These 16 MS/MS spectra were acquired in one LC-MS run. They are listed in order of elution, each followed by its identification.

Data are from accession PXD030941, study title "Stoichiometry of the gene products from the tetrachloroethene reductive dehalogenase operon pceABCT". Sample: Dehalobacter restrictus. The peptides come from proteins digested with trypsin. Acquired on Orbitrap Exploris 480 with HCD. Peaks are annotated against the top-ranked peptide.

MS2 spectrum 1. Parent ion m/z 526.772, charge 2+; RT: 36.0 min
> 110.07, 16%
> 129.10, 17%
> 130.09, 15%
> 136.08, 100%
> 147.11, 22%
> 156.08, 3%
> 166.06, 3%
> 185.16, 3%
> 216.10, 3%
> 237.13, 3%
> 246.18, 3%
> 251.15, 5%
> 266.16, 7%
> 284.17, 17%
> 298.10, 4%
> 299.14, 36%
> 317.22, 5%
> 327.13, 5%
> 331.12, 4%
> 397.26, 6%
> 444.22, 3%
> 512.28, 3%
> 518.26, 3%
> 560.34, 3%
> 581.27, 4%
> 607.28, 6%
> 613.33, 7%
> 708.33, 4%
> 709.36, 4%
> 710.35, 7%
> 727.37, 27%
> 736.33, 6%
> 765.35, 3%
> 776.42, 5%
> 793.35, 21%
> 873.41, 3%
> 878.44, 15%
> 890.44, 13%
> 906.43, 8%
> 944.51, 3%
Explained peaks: 147.11 y1 +K; 317.22 y3 +GL; 444.22 b4; 607.28 b5 +Y; 736.33 b6 +E; 793.35 b7 +G; 906.43 b8 +L; 129.10 y1-H2O; 130.09 y1-NH3; 708.33 a6; 765.35 a7; 878.44 a8; 518.26 parent-NH3^2+; 136.08 imm Y
Peptide call: RTEGYEGLK
Match confidence: very high, 99%
Also possible: n/a
Molecular formula: C45H73N13O16 | Calculated monoisotopic mass: 1051.5298 Da | Matched intensity: 54% | Bonds covered: 5 of 8 | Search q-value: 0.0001 | Observed mass: 1051.529 Da | Residues the ladder does not order: R1-G4
Probable co-eluting peptide: YYNTDIHK [z=2] - 284.17 y2; 327.13 b2; 397.26 y3; 512.28 y4; 613.33 y5; 727.37 y6; 890.44 y7

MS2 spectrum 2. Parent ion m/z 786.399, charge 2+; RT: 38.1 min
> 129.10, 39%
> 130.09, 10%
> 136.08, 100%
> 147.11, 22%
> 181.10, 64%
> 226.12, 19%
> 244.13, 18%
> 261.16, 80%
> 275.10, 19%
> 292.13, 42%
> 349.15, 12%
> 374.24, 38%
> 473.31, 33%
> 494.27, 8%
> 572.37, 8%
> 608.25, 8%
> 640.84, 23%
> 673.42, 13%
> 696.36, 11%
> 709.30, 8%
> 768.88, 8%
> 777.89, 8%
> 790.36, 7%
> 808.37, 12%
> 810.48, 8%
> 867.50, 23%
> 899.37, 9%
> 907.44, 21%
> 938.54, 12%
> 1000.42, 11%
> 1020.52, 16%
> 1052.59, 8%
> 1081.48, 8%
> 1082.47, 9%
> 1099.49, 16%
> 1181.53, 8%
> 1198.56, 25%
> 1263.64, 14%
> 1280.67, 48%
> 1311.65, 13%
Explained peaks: 147.11 y1 +K; 261.16 y2 +N; 374.24 y3 +I; 473.31 y4 +V; 572.37 y5 +V; 673.42 y6 +T; 810.48 y7 +H; 867.50 y8 +G; 938.54 y9 +A; 1052.59 y10 +N; 1280.67 y13 +GGN; 640.84 y13^2+; 292.13 b2 +YQ; 349.15 b3 +G; 899.37 b9; 1000.42 b10 +T; 1099.49 b11 +V; 1198.56 b12 +V; 1311.65 b13 +I; 129.10 y1-H2O; 130.09 y1-NH3; 244.13 y2-NH3; 1263.64 y13-NH3; 696.36 y14-NH3^2+; 275.10 b2-NH3; 1081.48 b11-H2O; 1082.47 b11-NH3; 1181.53 b12-NH3; 777.89 parent-NH3^2+; 136.08 imm Y
Peptide call: YQGGNNAGHTVVINK
Match confidence: very high, 99%
Also possible: n/a
Molecular formula: C67H106N22O22 | Calculated monoisotopic mass: 1570.7852 Da | Matched intensity: 80% | Bonds covered: 12 of 14 | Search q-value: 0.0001 | Observed mass: 1570.783 Da | Residues the ladder does not order: Y1-Q2, G4-N5

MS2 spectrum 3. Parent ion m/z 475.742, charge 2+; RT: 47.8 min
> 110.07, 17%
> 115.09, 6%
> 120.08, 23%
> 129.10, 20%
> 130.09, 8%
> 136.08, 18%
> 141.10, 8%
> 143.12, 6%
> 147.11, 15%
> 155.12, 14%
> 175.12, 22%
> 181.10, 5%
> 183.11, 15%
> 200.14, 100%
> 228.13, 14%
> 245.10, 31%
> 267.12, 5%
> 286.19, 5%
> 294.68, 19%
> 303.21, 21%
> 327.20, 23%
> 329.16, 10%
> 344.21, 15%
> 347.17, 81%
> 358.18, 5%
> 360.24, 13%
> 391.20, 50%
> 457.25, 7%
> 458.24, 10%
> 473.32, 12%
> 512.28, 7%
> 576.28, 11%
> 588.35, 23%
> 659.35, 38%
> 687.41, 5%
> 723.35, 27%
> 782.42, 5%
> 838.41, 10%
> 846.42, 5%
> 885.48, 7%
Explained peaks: 147.11 y1 +K; 391.20 y3 +PM(ox); 576.28 y5 +GQ; 723.35 y6 +F; 228.13 b2 +NI; 129.10 y1-H2O; 130.09 y1-NH3; 327.20 y3-CH4SO; 512.28 y5-CH4SO; 659.35 y6-CH4SO; 358.18 b3-NH3; 200.14 a2; 120.08 imm F
Peptide call: NIFGQPM(ox)K
Match confidence: very high, 98%
Also possible: n/a
Molecular formula: C42H67N11O12S | Calculated monoisotopic mass: 949.4691 Da | Matched intensity: 46% | Bonds covered: 4 of 7 | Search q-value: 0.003 | Observed mass: 949.469 Da | Residues the ladder does not order: N1-I2, G4-Q5, P6-M7

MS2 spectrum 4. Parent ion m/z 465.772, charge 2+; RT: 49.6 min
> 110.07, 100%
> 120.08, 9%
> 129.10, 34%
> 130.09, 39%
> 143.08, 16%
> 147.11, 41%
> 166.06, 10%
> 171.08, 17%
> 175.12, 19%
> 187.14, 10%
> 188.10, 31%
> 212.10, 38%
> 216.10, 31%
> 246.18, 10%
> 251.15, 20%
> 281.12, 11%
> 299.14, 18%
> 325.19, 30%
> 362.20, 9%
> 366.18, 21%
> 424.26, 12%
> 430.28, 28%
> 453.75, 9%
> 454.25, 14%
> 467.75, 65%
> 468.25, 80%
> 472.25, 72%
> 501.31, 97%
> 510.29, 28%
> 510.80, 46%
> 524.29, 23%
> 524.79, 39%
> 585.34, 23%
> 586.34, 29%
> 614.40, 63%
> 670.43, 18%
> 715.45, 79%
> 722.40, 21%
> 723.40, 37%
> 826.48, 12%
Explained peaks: 175.12 y1 +R; 430.28 y4 +ALA; 501.31 y5 +A; 614.40 y6 +I; 715.45 y7 +T; 216.10 b2 +NT; 299.14 b3-H2O; 188.10 a2
Peptide call: NTTIAALAR
Match confidence: very high, 99%
Also possible: n/a
Molecular formula: C39H71N13O13 | Calculated monoisotopic mass: 929.5294 Da | Matched intensity: 28% | Bonds covered: 5 of 8 | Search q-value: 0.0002 | Observed mass: 929.529 Da | Residues the ladder does not order: N1-T2, A6-A8

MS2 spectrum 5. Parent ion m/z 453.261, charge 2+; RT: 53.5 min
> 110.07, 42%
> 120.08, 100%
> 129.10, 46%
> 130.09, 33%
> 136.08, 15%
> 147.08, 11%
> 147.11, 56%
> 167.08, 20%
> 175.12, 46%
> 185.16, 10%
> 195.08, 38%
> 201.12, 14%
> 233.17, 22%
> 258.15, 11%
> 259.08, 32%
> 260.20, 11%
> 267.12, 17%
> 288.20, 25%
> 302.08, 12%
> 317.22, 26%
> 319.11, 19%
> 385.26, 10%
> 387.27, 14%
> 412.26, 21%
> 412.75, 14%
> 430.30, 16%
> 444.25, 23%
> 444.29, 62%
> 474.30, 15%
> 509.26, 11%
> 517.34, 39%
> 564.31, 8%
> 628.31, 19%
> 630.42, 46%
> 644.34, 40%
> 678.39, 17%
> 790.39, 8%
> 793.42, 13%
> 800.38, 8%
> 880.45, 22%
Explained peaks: 147.11 y1 +K; 260.20 y2 +L; 317.22 y3 +G; 430.30 y4 +L; 517.34 y5 +S; 630.42 y6 +L; 129.10 y1-H2O; 130.09 y1-NH3; 259.08 b2-NH3; 628.31 b6-H2O; 444.25 parent-H2O^2+; 258.15 internal SLG
Peptide call: QM(ox)LSLGLK
Match confidence: very high, 99%
Also possible: n/a
Molecular formula: C39H72N10O12S | Calculated monoisotopic mass: 904.5052 Da | Matched intensity: 35% | Bonds covered: 6 of 7 | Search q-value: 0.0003 | Observed mass: 904.507 Da | Residues the ladder does not order: Q1-M2

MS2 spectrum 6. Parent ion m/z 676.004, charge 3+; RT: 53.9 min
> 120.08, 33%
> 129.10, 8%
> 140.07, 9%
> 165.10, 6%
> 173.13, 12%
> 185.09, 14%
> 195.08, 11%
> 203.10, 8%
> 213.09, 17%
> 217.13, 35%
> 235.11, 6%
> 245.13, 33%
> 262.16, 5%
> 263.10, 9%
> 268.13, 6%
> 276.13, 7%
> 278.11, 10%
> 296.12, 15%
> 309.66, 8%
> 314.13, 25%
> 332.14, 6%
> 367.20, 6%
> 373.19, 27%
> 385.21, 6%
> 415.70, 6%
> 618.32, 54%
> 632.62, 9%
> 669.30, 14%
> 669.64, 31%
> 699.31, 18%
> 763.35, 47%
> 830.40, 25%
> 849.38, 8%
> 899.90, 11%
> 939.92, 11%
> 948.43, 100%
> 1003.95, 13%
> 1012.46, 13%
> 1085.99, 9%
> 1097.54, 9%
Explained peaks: 618.32 y6; 309.66 y6^2+; 830.40 y8 +PD; 415.70 y8^2+; 263.10 b2 +FD; 1097.54 b10; 235.11 a2; 296.12 internal DPT-H2O; 314.13 internal DPT; 120.08 imm F
Peptide call: FDTLQVHAGQVPDPTTGSR
Match confidence: high, 90%
Also possible: n/a
Molecular formula: C87H136N26O30 | Calculated monoisotopic mass: 2024.9916 Da | Matched intensity: 27% | Bonds covered: 4 of 18 | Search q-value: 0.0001 | Observed mass: 2024.990 Da | Residues the ladder does not order: F1-D2, T3-Q10, P12-D13, P14-R19

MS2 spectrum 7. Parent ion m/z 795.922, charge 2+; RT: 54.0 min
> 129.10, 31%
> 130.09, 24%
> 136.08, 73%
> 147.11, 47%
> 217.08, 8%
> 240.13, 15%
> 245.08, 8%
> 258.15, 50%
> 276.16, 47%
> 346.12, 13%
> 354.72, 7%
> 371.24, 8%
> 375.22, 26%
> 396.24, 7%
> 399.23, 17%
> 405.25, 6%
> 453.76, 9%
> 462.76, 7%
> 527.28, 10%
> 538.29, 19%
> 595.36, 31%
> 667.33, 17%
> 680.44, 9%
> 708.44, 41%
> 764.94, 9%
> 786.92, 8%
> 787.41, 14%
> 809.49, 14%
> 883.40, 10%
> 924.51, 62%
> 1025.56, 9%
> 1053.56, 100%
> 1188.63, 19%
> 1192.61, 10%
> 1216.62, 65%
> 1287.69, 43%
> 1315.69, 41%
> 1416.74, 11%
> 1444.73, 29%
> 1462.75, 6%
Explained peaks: 147.11 y1 +K; 276.16 y2 +E; 375.22 y3 +V; 538.29 y4 +Y; 667.33 y5 +E; 883.40 y7 +TD; 1192.61 y10 +PVI; 399.23 b3 +REI; 595.36 b5 +PV; 708.44 b6 +I; 354.72 b6^2+; 809.49 b7 +T; 405.25 b7^2+; 924.51 b8 +D; 462.76 b8^2+; 1053.56 b9 +E; 527.28 b9^2+; 1216.62 b10 +Y; 1315.69 b11 +V; 1444.73 b12 +E; 129.10 y1-H2O; 130.09 y1-NH3; 258.15 y2-H2O; 1287.69 y11-H2O; 1416.74 y12-H2O; 396.24 b7-H2O^2+; 453.76 b8-H2O^2+; 371.24 a3; 680.44 a6; 1025.56 a9; 1188.63 a10; 786.92 parent-H2O^2+; 787.41 parent-NH3^2+; 217.08 internal TD; 245.08 internal DE; 346.12 internal TDE; 136.08 imm Y
Peptide call: REIPVITDEYVEK
Match confidence: very high, 99%
Also possible: n/a
Molecular formula: C71H115N17O24 | Calculated monoisotopic mass: 1589.8301 Da | Matched intensity: 97% | Bonds covered: 9 of 12 | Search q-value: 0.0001 | Observed mass: 1589.829 Da | Residues the ladder does not order: R1-I3, P4-V5

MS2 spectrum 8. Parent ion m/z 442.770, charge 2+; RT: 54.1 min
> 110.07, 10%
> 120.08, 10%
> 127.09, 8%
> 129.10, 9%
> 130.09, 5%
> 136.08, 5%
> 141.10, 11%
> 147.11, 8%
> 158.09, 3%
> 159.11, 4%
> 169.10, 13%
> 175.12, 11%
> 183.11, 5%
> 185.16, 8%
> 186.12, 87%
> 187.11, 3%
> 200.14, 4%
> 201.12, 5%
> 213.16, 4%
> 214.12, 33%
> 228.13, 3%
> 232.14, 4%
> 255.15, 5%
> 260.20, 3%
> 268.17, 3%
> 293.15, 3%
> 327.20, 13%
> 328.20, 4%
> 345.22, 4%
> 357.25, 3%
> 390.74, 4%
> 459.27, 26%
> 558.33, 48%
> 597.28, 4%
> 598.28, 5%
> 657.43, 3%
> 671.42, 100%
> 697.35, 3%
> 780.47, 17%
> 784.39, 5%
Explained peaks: 175.12 y1 +R; 232.14 y2 +G; 345.22 y3 +L; 459.27 y4 +N; 558.33 y5 +V; 671.42 y6 +L; 214.12 b2 +NV; 327.20 b3 +L; 158.09 y1-NH3; 328.20 y3-NH3; 186.12 a2; 185.16 internal VL-CO; 200.14 internal NL-CO; 213.16 internal VL; 228.13 internal NL
Peptide call: NVLVNLGR
Match confidence: very high, 99%
Also possible: n/a
Molecular formula: C38H69N13O11 | Calculated monoisotopic mass: 883.5240 Da | Matched intensity: 70% | Bonds covered: 6 of 7 | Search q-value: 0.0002 | Observed mass: 883.525 Da | Residues the ladder does not order: N1-V2

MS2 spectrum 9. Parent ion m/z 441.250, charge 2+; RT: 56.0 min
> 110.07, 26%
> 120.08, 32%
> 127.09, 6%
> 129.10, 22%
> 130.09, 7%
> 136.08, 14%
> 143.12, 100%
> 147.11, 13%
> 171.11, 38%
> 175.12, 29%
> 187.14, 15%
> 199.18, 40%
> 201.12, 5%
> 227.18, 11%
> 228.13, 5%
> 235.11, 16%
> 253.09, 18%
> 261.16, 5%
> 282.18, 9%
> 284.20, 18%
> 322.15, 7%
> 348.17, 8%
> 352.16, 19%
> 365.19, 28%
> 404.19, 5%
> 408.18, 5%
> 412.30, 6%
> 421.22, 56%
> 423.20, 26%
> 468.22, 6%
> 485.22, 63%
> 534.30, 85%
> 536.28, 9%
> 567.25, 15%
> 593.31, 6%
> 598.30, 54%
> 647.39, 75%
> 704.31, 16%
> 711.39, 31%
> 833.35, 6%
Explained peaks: 175.12 y1 +R; 322.15 y2 +M(ox); 485.22 y3 +Y; 598.30 y4 +L; 711.39 y5 +L; 171.11 b2 +GL; 284.20 b3 +L; 421.22 y3-CH4SO; 534.30 y4-CH4SO; 647.39 y5-CH4SO; 143.12 a2; 136.08 imm Y
Peptide call: GLLLYM(ox)R
Match confidence: very high, 99%
Also possible: n/a
Molecular formula: C40H68N10O10S | Calculated monoisotopic mass: 880.4841 Da | Matched intensity: 60% | Bonds covered: 5 of 6 | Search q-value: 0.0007 | Observed mass: 880.485 Da | Residues the ladder does not order: G1-L2

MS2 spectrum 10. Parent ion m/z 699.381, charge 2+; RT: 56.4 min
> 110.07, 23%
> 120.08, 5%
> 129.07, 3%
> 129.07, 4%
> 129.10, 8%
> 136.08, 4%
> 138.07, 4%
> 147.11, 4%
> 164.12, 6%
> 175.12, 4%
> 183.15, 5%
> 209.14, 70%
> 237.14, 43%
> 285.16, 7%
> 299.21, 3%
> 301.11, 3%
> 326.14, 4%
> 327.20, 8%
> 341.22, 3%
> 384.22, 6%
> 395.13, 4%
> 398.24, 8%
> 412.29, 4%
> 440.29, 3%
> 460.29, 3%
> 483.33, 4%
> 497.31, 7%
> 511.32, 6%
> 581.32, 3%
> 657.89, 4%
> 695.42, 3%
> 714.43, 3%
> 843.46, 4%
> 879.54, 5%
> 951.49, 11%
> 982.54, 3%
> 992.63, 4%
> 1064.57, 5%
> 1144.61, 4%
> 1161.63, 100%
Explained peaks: 175.12 y1 +R; 460.29 y4 +LTA; 951.49 y9; 1064.57 y10 +L; 1161.63 y11 +P; 581.32 y11^2+; 237.14 b2 +HV; 1144.61 y11-NH3; 209.14 a2; 110.07 imm H; 120.08 imm F
Peptide call: HVPLGGTFELTAR
Match confidence: high, 90%
Also possible: n/a
Molecular formula: C63H100N18O18 | Calculated monoisotopic mass: 1396.7463 Da | Matched intensity: 67% | Bonds covered: 5 of 12 | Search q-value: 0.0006 | Observed mass: 1396.747 Da | Residues the ladder does not order: H1-V2, G5-E9, L10-A12

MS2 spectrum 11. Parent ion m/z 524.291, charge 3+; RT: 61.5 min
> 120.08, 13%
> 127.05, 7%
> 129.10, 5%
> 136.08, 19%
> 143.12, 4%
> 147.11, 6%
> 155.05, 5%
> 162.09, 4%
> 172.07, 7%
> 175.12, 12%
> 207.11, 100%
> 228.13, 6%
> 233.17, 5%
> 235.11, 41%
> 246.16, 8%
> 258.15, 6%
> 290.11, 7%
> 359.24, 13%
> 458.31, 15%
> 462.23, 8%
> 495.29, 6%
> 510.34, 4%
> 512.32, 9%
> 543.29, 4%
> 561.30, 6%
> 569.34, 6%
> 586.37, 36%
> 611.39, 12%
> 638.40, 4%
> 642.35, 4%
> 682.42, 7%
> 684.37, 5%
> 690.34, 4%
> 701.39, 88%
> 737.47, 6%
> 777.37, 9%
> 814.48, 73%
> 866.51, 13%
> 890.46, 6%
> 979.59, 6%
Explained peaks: 147.11 y1 +K; 510.34 y4 +HIL; 638.40 y5 +Q; 737.47 y6 +V; 866.51 y7 +E; 979.59 y8 +I; 172.07 b2 +GN; 129.10 y1-H2O; 155.05 b2-NH3; 136.08 imm Y
Peptide call: GNYSGLIEVQHILK
Match confidence: high, 90%
Also possible: n/a
Molecular formula: C71H115N19O21 | Calculated monoisotopic mass: 1569.8515 Da | Matched intensity: 12% | Bonds covered: 7 of 13 | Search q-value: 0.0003 | Observed mass: 1569.851 Da | Residues the ladder does not order: G1-N2, Y3-L6, H11-L13

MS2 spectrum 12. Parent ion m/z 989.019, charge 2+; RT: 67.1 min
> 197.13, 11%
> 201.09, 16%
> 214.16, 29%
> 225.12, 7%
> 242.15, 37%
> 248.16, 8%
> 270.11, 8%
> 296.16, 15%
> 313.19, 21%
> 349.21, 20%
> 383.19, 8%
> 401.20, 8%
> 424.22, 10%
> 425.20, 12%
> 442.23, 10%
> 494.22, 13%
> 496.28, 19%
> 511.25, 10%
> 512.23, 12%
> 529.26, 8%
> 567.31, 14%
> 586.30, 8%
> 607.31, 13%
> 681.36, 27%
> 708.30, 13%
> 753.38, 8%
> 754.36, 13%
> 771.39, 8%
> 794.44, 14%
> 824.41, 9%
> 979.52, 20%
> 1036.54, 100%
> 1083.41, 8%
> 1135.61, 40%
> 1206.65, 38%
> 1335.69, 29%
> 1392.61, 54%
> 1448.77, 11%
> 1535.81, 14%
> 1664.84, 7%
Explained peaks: 248.16 y2 +TK; 349.21 y3 +T; 496.28 y4 +F; 567.31 y5 +A; 681.36 y6 +N; 794.44 y7 +I; 979.52 y9 +GQ; 1036.54 y10 +G; 1135.61 y11 +V; 1206.65 y12 +A; 1335.69 y13 +E; 1448.77 y14 +L; 1535.81 y15 +S; 1664.84 y16 +E; 242.15 b2 +QL; 313.19 b3 +A; 442.23 b4 +E; 529.26 b5 +S; 771.39 b7 +LE; 225.12 b2-NH3; 296.16 b3-NH3; 424.22 b4-H2O; 425.20 b4-NH3; 511.25 b5-H2O; 512.23 b5-NH3; 753.38 b7-H2O; 754.36 b7-NH3; 824.41 b8-H2O; 214.16 a2; 201.09 internal AE; 401.20 internal LAES
Peptide call: QLAESLEAVGGQINAFTTK
Match confidence: very high, 99%
Also possible: n/a
Molecular formula: C86H141N23O30 | Calculated monoisotopic mass: 1976.0215 Da | Matched intensity: 82% | Bonds covered: 15 of 18 | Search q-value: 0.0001 | Observed mass: 1976.023 Da | Residues the ladder does not order: Q1-L2, G11-Q12, T18-K19
Probable co-eluting peptide: IQMNVPLVEMDGDEMTR [z=2] - 586.30 b5; 708.30 y6; 1083.41 y9; 1392.61 y12

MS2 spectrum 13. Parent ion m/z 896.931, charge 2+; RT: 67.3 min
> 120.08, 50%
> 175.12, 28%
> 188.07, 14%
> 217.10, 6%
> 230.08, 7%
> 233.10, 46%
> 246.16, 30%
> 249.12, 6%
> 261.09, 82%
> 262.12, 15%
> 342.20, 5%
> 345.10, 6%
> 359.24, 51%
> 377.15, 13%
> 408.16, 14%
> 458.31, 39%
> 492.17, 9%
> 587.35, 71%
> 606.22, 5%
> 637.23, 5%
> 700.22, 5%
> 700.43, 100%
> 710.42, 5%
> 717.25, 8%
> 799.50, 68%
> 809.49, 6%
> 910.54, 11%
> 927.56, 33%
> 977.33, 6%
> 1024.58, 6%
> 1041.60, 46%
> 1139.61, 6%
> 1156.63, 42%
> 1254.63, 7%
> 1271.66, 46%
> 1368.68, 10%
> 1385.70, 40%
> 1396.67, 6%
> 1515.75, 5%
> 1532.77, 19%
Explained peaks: 175.12 y1 +R; 246.16 y2 +A; 359.24 y3 +L; 458.31 y4 +V; 587.35 y5 +E; 700.43 y6 +I; 799.50 y7 +V; 927.56 y8 +Q; 1041.60 y9 +N; 1156.63 y10 +D; 1271.66 y11 +D; 1385.70 y12 +N; 1532.77 y13 +F; 261.09 b2 +ME; 408.16 b3 +F; 637.23 b5 +ND; 910.54 y8-NH3; 1024.58 y9-NH3; 1139.61 y10-NH3; 1254.63 y11-NH3; 1368.68 y12-NH3; 1515.75 y13-NH3; 977.33 b8-NH3; 233.10 a2; 230.08 internal ND; 262.12 internal FN; 342.20 internal VIE; 345.10 internal NDD; 377.15 internal FND; 492.17 internal FNDD; 120.08 imm F
Peptide call: MEFNDDNQVIEVLAR
Match confidence: very high, 99%
Also possible: n/a
Molecular formula: C76H121N21O27S | Calculated monoisotopic mass: 1791.8461 Da | Matched intensity: 94% | Bonds covered: 13 of 14 | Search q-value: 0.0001 | Observed mass: 1791.847 Da | Residues the ladder does not order: M1-E2

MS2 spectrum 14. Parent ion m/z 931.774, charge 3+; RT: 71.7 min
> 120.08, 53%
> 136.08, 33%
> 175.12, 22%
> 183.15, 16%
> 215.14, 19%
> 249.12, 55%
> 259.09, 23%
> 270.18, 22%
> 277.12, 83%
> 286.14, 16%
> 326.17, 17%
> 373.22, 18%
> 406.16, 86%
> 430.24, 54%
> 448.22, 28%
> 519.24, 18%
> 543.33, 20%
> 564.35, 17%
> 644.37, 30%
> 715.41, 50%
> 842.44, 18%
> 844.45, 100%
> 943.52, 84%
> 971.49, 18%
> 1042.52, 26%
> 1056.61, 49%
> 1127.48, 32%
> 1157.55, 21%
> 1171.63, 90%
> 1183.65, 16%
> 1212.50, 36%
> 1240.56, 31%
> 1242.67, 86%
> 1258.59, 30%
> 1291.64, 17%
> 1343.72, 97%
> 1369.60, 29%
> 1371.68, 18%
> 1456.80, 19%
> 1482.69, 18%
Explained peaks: 175.12 y1 +R; 564.35 y4 +LYL; 842.44 y6 +YD; 971.49 y7 +E; 1042.52 y8 +A; 1157.55 y9 +D; 1258.59 y10 +T; 1371.68 y11 +L; 1212.50 b10; 136.08 imm Y
Peptide call: ANYHYYGLDDPILTDAEYDLYLR
Match confidence: high, 90%
Also possible: n/a
Molecular formula: C129H181N29O41 | Calculated monoisotopic mass: 2792.2970 Da | Matched intensity: 16% | Bonds covered: 9 of 22 | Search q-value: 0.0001 | Observed mass: 2792.300 Da | Residues the ladder does not order: A1-D10, P11-I12, Y18-D19, L20-L22

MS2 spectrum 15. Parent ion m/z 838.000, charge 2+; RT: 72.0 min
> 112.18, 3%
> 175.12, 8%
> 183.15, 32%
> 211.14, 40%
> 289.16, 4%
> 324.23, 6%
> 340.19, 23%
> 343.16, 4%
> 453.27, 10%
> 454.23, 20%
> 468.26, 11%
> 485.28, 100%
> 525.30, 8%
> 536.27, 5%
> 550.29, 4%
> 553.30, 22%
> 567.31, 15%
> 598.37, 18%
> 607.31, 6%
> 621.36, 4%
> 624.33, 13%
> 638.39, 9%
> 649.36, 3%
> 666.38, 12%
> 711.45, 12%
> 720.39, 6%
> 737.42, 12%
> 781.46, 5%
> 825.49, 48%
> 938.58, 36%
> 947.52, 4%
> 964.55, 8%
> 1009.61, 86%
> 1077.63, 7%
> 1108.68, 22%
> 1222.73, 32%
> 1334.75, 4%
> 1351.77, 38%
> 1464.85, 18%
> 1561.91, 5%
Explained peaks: 175.12 y1 +R; 289.16 y2 +N; 485.28 y4 +PV; 598.37 y5 +I; 711.45 y6 +L; 825.49 y7 +N; 938.58 y8 +I; 1009.61 y9 +A; 1108.68 y10 +V; 1222.73 y11 +N; 1351.77 y12 +E; 1464.85 y13 +I; 1561.91 y14 +P; 781.46 y14^2+; 211.14 b2 +IP; 324.23 b3 +I; 453.27 b4 +E; 567.31 b5 +N; 666.38 b6 +V; 737.42 b7 +A; 964.55 b9 +IN; 1077.63 b10 +L; 468.26 y4-NH3; 1334.75 y12-NH3; 550.29 b5-NH3; 649.36 b6-NH3; 720.39 b7-NH3; 947.52 b9-NH3; 183.15 a2; 638.39 a6; 340.19 internal PIE; 343.16 internal ENV; 454.23 internal PIEN; 553.30 internal PIENV; 624.33 internal PIENVA
Peptide call: IPIENVAINLIPVNR
Match confidence: very high, 99%
Also possible: n/a
Molecular formula: C76H131N21O21 | Calculated monoisotopic mass: 1673.9828 Da | Matched intensity: 96% | Bonds covered: 13 of 14 | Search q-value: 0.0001 | Observed mass: 1673.985 Da | Residues the ladder does not order: P12-V13

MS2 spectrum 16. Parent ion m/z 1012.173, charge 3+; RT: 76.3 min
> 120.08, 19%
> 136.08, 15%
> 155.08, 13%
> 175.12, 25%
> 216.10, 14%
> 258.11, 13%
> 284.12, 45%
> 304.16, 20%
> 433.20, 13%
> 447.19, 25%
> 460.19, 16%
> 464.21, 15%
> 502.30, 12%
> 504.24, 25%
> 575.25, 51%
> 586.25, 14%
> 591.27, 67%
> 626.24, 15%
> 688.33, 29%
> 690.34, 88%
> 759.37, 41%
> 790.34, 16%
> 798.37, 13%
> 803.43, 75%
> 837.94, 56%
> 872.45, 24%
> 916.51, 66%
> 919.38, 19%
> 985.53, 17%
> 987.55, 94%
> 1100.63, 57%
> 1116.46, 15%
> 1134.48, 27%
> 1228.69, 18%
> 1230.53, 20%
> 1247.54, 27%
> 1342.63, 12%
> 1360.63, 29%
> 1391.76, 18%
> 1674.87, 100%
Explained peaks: 175.12 y1 +R; 304.16 y2 +E; 433.20 y3 +E; 504.24 y4 +A; 591.27 y5 +S; 690.34 y6 +V; 803.43 y7 +L; 916.51 y8 +L; 987.55 y9 +A; 1100.63 y10 +L; 1228.69 y11 +Q; 1391.76 y12 +Y; 1674.87 y15 +PGE; 837.94 y15^2+; 586.25 b5; 790.34 b7 +GF; 919.38 b8 +E; 1134.48 b10 +SQ; 1360.63 b12 +LI; 626.24 b6-NH3; 1116.46 b10-H2O; 1230.53 b11-NH3; 1342.63 b12-H2O; 155.08 internal PG; 216.10 internal SQ; 258.11 internal EQ; 284.12 internal PGE; 447.19 internal PGEY; 575.25 internal PGEYQ; 688.33 internal PGEYQL; 120.08 imm F; 136.08 imm Y
Peptide call: QAEEQGFESQLIPGEYQLALLVSAEER
Match confidence: very high, 99%
Also possible: n/a
Molecular formula: C133H208N34O47 | Calculated monoisotopic mass: 3033.4931 Da | Matched intensity: 87% | Bonds covered: 17 of 26 | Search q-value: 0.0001 | Observed mass: 3033.497 Da | Residues the ladder does not order: Q1-Q5, G6-F7, S9-Q10, P13-E15